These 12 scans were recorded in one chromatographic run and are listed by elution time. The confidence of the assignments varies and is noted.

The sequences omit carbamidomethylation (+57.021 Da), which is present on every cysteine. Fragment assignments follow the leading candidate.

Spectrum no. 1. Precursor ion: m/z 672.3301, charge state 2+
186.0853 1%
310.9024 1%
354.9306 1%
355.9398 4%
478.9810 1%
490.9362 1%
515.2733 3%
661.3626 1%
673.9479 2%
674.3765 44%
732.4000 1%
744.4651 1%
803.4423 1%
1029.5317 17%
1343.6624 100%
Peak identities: 661.3626 y6 | 732.4000 y7 +A | 803.4423 y8 +A | 1029.5317 y10 +PE | 515.2733 y10^2 | 186.0853 b2 +NA | 1343.6624 precursor
Candidate: NAEPEAAKSAAER
Probability correct: 90%
Mass error: -1.5 ppm | Intensity explained: 69% | Neutral mass: 1342.646 Da | Order not fixed by the main ion series: N1-A2, P4-E5, K8-R13

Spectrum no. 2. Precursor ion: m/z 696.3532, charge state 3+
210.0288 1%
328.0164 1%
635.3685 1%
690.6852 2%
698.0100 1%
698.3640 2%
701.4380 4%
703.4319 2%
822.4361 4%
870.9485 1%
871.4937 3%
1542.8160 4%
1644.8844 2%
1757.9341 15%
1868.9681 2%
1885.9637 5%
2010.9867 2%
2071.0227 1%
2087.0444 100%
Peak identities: 871.4937 y8 | 1542.8160 y13 | 822.4361 y14^2 +T | 1757.9341 y15 +N | 1885.9637 y16 +Q | 870.9485 b15^2 | 1868.9681 y16-17 | 690.6852 precursor-17^3 | 2087.0444 precursor
Candidate: SNQNTCINQRPLVSKGDR
Probability correct: 90%
Mass error: +1.9 ppm | Intensity explained: 89% | Species: Pseudomonas fluorescens | Neutral mass: 2086.038 Da | Order not fixed by the main ion series: S1-N2, C6-R10, P11-K15, G16-R18

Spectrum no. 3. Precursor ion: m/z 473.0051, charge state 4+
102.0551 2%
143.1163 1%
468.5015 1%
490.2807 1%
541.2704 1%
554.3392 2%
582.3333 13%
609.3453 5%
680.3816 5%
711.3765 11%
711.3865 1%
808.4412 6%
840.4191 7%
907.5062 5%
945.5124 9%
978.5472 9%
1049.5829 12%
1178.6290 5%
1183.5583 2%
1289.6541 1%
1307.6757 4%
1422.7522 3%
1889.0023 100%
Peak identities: 609.3453 y5 | 680.3816 y6 +A | 808.4412 y7 +Q | 907.5062 y8 +V | 978.5472 y9 +A | 1049.5829 y10 +A | 1178.6290 y11 +E | 1307.6757 y12 +E | 582.3333 b6 | 711.3765 b7 +E | 840.4191 b8 +E | 1289.6541 y12-18 | 143.1163 a2 | 554.3392 a6 | 468.5015 precursor-18^4 | 1889.0023 precursor | 102.0551 immonium E
Candidate: AVRSPAEEAAVQAHPSIR
Probability correct: 90%
Mass error: -0.1 ppm | Intensity explained: 92% | Neutral mass: 1887.991 Da | Order not fixed by the main ion series: A1-A6, H14-R18

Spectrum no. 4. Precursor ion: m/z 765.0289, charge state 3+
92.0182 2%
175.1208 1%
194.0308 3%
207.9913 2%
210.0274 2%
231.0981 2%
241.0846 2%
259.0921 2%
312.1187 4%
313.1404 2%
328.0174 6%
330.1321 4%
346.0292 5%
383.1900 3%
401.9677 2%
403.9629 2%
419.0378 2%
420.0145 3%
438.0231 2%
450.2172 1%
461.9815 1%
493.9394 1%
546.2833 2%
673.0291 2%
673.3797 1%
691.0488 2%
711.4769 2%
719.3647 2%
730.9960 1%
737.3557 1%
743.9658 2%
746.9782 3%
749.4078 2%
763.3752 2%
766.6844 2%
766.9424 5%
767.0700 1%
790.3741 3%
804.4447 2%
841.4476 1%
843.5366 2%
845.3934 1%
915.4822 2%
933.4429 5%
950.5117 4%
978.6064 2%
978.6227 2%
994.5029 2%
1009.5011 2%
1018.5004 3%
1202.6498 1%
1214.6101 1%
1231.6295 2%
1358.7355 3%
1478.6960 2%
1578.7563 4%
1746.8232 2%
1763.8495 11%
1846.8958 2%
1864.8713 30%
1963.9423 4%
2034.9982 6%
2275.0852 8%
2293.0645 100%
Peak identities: 175.1208 y1 +R | 790.3741 y6 | 1231.6295 y10 | 1578.7563 y13 +SEM | 1763.8495 y15 +GQ | 1864.8713 y16 +T | 1963.9423 y17 +V | 2034.9982 y18 +A | 259.0921 b2 +EE | 330.1321 b3 +A | 1214.6101 y10-17 | 737.3557 y12-18^2 | 845.3934 y14-17^2 | 1746.8232 y15-17 | 1846.8958 y16-18 | 1009.5011 y18-17^2 | 241.0846 b2-18 | 312.1187 b3-18 | 231.0981 a2 | 2293.0645 precursor
Candidate: EEAVTGQSEMLKAEENRSER
Probability correct: 90%
Mass error: -0.1 ppm | Intensity explained: 63% | Species: Pseudomonas fluorescens | Neutral mass: 2292.065 Da | Order not fixed by the main ion series: G6-Q7, S8-M10, L11-E14, E15-E19

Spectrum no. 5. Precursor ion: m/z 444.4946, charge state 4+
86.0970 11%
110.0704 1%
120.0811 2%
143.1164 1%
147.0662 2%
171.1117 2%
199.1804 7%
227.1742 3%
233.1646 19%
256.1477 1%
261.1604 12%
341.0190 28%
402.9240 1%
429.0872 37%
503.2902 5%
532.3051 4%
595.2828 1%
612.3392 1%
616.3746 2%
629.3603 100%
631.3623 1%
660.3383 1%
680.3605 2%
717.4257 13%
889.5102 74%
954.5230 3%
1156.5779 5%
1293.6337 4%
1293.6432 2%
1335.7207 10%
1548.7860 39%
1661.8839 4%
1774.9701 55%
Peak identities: 954.5230 y8 | 1156.5779 y10 +SD | 1293.6337 y11 +H | 1548.7860 y14 +AAL | 1661.8839 y15 +L | 227.1742 b2 +LL | 199.1804 a2 | 1774.9701 precursor | 86.0970 immonium L/I | 110.0704 immonium H
Candidate: LLAALHSDAPQTPRER
Probability correct: 90%
Mass error: +0.4 ppm | Intensity explained: 29% | Neutral mass: 1773.949 Da | Order not fixed by the main ion series: A3-L5, S7-D8, A9-R16

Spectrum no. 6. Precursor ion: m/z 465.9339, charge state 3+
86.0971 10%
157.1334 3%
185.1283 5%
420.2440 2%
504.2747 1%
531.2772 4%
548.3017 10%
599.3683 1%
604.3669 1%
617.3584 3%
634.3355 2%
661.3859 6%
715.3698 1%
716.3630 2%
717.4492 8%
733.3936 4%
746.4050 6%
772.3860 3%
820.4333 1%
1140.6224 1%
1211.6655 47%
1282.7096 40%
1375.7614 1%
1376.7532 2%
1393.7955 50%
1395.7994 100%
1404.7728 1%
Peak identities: 772.3860 y8 | 1140.6224 y11 +LRV | 1211.6655 y12 +A | 1282.7096 y13 +A | 185.1283 b2 +IA | 157.1334 a2 | 86.0971 immonium L/I
Candidate: IAALRVPGGASMPR
Probability correct: 90%
Mass error: -1.3 ppm | Intensity explained: 34% | Species: Pseudomonas fluorescens | Neutral mass: 1394.780 Da | Order not fixed by the main ion series: L4-V6, P7-R14

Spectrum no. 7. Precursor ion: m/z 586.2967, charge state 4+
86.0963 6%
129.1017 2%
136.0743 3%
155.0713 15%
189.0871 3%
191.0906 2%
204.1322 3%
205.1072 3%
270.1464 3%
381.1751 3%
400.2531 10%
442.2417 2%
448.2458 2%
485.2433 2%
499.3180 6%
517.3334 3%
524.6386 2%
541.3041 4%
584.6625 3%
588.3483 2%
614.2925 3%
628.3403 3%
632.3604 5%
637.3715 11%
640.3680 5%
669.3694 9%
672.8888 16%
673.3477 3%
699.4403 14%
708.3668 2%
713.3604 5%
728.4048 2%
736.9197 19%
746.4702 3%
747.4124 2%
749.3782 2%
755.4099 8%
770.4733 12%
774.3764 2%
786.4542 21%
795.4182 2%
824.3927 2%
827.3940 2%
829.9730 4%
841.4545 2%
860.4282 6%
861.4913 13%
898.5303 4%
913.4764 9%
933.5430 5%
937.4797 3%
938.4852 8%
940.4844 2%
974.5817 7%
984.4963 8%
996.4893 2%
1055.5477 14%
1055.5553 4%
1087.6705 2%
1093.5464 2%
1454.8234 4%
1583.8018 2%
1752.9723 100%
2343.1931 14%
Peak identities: 204.1322 y2 +GK | 517.3334 y5 +SLI | 632.3604 y6 +D | 795.4182 y7 +Y | 996.4893 y9 +SN | 1093.5464 y10 +P | 774.3764 b14^2 | 129.1017 y1-18 | 499.3180 y5-18 | 1055.5477 y19-18^2 | 86.0963 immonium L/I | 136.0743 immonium Y
Candidate: VDSHLYSGYKVPSNYDSLIGK
Probability correct: 90%
Mass error: -0.6 ppm | Intensity explained: 11% | Neutral mass: 2341.158 Da | Order not fixed by the main ion series: V1-V11, S13-N14, S17-I19, G20-K21
Probable second peptide in the scan: RGLDVVDTGAAISVPVGK, 3+, precursor 585.33. Ions: 400.2531 y4 | 442.2417 b4 | 541.3041 b5 | 699.4403 y7 | 770.4733 y8 | 898.5303 y10

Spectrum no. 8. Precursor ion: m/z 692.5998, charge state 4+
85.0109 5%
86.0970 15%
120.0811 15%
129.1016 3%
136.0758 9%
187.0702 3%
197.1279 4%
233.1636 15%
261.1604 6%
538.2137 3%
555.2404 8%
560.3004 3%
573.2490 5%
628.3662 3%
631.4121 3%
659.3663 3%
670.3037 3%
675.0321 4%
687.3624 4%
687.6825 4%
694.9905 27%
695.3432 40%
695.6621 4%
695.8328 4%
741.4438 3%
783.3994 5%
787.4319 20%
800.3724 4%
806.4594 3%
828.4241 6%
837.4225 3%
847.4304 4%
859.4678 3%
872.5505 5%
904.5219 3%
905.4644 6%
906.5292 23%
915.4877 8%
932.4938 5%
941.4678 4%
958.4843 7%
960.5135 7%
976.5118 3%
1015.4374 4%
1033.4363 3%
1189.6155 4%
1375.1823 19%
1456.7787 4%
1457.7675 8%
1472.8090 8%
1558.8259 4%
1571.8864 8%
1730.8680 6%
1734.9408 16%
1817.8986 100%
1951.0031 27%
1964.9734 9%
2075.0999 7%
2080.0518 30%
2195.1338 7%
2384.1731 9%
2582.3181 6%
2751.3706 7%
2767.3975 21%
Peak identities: 631.4121 y6 | 872.5505 y9 +GAI | 1472.8090 y14 | 1571.8864 y15 +V | 1734.9408 y16 +Y | 932.4938 y17^2 +E | 1951.0031 y18 +S | 2195.1338 y20 +PF | 573.2490 b5 | 670.3037 b6 +P | 1033.4363 b9 +FSE | 129.1016 y1-18 | 859.4678 y16-17^2 | 2080.0518 y19-18 | 555.2404 b5-18 | 1015.4374 b9-18 | 86.0970 immonium L/I | 120.0811 immonium F | 136.0758 immonium Y
Candidate: QLESDPFSEYVQDNDKGAIVKGTVK
Probability correct: 90%
Mass error: -0.4 ppm | Intensity explained: 28% | Species: Pseudomonas fluorescens | Neutral mass: 2766.370 Da | Order not fixed by the main ion series: Q1-D5, Q12-K16, G17-I19, V20-K25

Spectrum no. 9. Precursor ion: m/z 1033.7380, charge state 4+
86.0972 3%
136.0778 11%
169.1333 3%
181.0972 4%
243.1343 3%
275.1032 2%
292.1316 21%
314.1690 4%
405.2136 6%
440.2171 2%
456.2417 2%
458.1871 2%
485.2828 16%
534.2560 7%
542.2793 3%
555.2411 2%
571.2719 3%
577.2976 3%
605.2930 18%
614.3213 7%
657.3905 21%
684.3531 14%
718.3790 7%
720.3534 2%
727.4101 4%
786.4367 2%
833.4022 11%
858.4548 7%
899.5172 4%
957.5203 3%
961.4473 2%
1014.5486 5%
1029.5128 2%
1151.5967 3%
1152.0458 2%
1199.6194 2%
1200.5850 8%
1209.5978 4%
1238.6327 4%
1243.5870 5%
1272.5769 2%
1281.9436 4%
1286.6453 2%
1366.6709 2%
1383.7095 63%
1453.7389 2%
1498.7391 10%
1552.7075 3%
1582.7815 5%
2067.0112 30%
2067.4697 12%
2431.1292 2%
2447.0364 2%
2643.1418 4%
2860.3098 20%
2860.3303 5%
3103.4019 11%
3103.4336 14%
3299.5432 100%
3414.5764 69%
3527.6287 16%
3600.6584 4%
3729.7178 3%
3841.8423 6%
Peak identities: 657.3905 y6 | 786.4367 y7 +E | 899.5172 y8 +L | 1014.5486 y9 +D | 1151.5967 y10 +H | 1238.6327 y11 +S | 684.3531 y12^2 +E | 2431.1292 y21 | 2860.3098 y25 | 3103.4019 y28 +GGE | 3299.5432 y30 +PV | 3414.5764 y31 +D | 3527.6287 y32 +I | 292.1316 b2 +YQ | 405.2136 b3 +L | 534.2560 b4 +E | 605.2930 b5 +A | 718.3790 b6 +I | 833.4022 b7 +D | 1029.5128 b9 +PV | 275.1032 b2-17 | 1498.7391 b14-18 | 577.2976 a5 | 243.1343 internal LE | 314.1690 internal LEA | 440.2171 internal PVGGE | 86.0972 immonium L/I | 136.0778 immonium Y
Candidate: YQLEAIDPVGGEPFNAEHHQAMAMQESHDLEPNSVLK
Probability correct: 90%
Mass error: +3.1 ppm | Intensity explained: 61% | Species: Pseudomonas fluorescens | Neutral mass: 4130.923 Da | Order not fixed by the main ion series: Y1-Q2, P8-V9, G10-E12, P13-A16, E17-Q25, P32-K37

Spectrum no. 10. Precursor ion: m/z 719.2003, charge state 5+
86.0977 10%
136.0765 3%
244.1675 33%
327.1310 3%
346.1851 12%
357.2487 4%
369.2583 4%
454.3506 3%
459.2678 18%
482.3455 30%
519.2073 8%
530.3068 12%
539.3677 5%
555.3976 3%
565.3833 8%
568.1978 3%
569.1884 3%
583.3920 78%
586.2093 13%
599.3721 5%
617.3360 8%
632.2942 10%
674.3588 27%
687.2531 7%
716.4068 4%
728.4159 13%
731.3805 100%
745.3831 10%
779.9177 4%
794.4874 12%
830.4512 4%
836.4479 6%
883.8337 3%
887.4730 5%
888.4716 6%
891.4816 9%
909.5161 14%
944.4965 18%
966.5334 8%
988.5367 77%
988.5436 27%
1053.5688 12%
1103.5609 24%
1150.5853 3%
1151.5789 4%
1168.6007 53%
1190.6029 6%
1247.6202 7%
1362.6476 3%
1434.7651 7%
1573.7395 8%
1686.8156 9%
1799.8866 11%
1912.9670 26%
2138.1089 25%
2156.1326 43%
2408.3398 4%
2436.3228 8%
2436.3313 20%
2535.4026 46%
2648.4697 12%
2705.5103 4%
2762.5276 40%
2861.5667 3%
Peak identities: 346.1851 y4 | 459.2678 y5 +I | 530.3068 y6 +A | 617.3360 y7 +S | 674.3588 y8 +G | 731.3805 y9 +G | 830.4512 y10 +V | 887.4730 y11 +G | 944.4965 y12 +G | 888.4716 b8 | 2436.3313 b25 | 2535.4026 b26 +V | 2648.4697 b27 +I | 2705.5103 b28 +G | 2762.5276 b29 +G | 2861.5667 b30 +V | 2408.3398 a25 | 86.0977 immonium L/I
Candidate: MGTIESLRPVKIEGTKTPIGGAAGAVIGGVGGSAIGGGR
Probability correct: 70%
Competing matches: MGTIESLRPVKIEGTKTPIGGLAGAAVGGVGGSAIGGGR, probability 15%
Different peptides fit this precursor.
Neutral mass: 3590.965 Da
Probable second peptide in the scan: RLVITPNDGSDPYEELIPK, 3+, precursor 719.38. Ions: 244.1675 y2 | 357.2487 y3 | 482.3455 b4 | 583.3920 b5 | 728.4159 y6 | 794.4874 b7 | 891.4816 y7 | 909.5161 b8 | 966.5334 b9 | 988.5367 y8 | 1053.5688 b10 | 1103.5609 y9 | 1168.6007 b11 | 1190.6029 y10 | 1247.6202 y11 | 1362.6476 y12 | 1573.7395 y14 | 1799.8866 b16 | 1912.9670 b17

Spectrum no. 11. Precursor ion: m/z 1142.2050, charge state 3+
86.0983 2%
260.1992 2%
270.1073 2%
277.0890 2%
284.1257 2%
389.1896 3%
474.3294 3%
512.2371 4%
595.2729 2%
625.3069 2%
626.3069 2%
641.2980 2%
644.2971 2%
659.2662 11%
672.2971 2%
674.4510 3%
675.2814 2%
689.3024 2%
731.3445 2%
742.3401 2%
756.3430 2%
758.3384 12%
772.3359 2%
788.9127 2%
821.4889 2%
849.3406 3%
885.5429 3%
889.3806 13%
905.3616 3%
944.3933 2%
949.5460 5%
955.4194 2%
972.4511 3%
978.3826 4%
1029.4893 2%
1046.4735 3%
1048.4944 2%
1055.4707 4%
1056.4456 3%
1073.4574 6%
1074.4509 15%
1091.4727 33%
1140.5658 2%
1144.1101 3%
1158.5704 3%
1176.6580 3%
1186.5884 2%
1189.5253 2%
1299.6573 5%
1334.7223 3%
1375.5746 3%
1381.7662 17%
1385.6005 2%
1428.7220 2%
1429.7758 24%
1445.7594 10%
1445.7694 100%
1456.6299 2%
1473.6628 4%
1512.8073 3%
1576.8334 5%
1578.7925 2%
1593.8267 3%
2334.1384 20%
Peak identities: 260.1992 y2 +IK | 474.3294 y4 +TL | 674.4510 y6 +TV | 821.4889 y7 +M[Oxidation] | 949.5460 y8 +Q | 1176.6580 y10 +NI | 1445.7694 y13 +PGD | 1576.8334 y14 +M | 788.9127 y14^2 | 2334.1384 y21 | 689.3024 b7 | 849.3406 b8 +C | 978.3826 b9 +E | 1091.4727 b10 +L | 1473.6628 b14 | 885.5429 y8-64 | 1381.7662 y13-64 | 1428.7220 y13-17 | 1512.8073 y14-64 | 1158.5704 y21-18^2 | 1073.4574 b10-18 | 1074.4509 b10-17 | 1456.6299 b14-17 | 270.1073 internal PGD | 277.0890 internal EM[Oxidation] | 284.1257 internal PEG | 389.1896 internal IQM[Oxidation] | 512.2371 internal PEGVE | 86.0983 immonium L/I
Candidate: TTDVTGNCELPEGVEM[Oxidation]VMPGDNIQM[Oxidation]TVTLIK
Probability correct: 90%
Mass error: +0.4 ppm | Intensity explained: 64% | Species: Pseudomonas fluorescens | Neutral mass: 3423.593 Da | Order not fixed by the main ion series: T1-N7, P11-V14, E15-V17, P19-D21, N22-I23, T26-V27, T28-L29, I30-K31

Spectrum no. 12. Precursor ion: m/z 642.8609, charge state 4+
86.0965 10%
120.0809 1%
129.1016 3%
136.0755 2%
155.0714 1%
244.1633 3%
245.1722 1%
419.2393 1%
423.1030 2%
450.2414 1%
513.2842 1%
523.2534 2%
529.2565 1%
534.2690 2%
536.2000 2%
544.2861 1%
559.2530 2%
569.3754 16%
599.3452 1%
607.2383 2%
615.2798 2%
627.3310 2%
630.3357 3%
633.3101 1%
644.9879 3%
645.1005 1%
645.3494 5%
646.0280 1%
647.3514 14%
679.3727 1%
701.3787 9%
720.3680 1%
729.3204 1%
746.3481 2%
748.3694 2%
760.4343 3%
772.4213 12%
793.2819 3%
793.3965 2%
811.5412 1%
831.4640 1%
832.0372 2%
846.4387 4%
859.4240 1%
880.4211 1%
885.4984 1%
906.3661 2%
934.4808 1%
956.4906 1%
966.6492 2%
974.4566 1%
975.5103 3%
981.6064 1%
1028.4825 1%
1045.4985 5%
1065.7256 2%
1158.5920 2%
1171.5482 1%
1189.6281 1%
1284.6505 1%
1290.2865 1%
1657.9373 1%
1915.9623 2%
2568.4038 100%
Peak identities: 569.3754 y5 | 966.6492 y9 | 1065.7256 y10 +V | 832.0372 y16^2 | 981.6064 y19^2 +EGI | 423.1030 b3 +CDM[Oxidation] | 793.2819 b7 | 906.3661 b8 +I | 793.3965 b15-17^2 | 86.0965 immonium L/I
Candidate: CDM[Oxidation]IAEGIIGAVKEVGVKIPVVVR
Probability correct: 90%
Mass error: -1.3 ppm | Intensity explained: 16% | Species: Pseudomonas fluorescens | Neutral mass: 2567.414 Da | Order not fixed by the main ion series: C1-M3, I4-A5, E6-G7, I9-E14, G16-I19, P20-R24

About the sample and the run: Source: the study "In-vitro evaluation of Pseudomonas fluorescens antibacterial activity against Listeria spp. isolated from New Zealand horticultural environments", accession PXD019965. The origin of the sample is Pseudomonas fluorescens. Pseudomonas fluorescens isolates from an apple packhouse that inhibit Listeria on solid media were profiled by whole-cell lysate proteomics to compare secretion system proteins, especially the type VI secretion system, among strains. Four strains were analysed. Cultures grown 24 h in BHI broth, pelleted; whole-cell lysates urea-denatured, cysteines alkylated with iodoacetamide, trypsin digested; nanoLC-MS/MS on TripleTOF 6600 with information-dependent acquisition, ProteinPilot search against UniProt P. fluorescens. Recorded for this sample: material: cells; medium: BHI broth; time: 24 h growth; extract: whole-cell lysate, tryptic digest. Digestion protease: trypsin. Instrument for these spectra: TripleTOF 6600.